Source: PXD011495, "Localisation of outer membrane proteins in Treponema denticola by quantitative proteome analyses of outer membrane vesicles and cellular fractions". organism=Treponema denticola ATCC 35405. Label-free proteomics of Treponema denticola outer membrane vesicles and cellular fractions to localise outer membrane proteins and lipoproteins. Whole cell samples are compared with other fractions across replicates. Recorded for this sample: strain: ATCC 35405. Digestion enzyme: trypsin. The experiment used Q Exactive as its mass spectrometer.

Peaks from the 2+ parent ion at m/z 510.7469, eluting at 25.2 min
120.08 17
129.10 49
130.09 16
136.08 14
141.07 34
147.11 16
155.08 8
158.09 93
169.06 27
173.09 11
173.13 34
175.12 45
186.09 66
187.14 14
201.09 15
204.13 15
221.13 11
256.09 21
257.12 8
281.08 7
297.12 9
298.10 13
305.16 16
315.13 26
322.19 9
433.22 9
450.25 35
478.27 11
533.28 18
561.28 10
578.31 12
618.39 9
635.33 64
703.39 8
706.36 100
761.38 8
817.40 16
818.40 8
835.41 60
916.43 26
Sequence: NAEAGQGAFR
Conf.: firm, 99%
Elemental formula: C42H65N15O15; Error: +0.8 ppm; Intensity explained: 67%; Bonds covered: 7 of 9; Residues whose order the peaks leave open: N1-A2, G7-A8
Peak labels: 120.08 immonium F, 158.09 a2, 169.06 b2-NH3, 173.09 int(AE-CO), 175.12 y1, 186.09 b2, 201.09 int(AE), 257.12 int(AGQ), 297.12 b3-H2O, 298.10 b3-NH3, 305.16 y2-NH3, 315.13 b3, 322.19 y2, 433.22 y4-NH3, 450.25 y4, 561.28 y5-NH3, 578.31 y5, 635.33 y6, 706.36 y7, 817.40 y8-H2O, 835.41 y8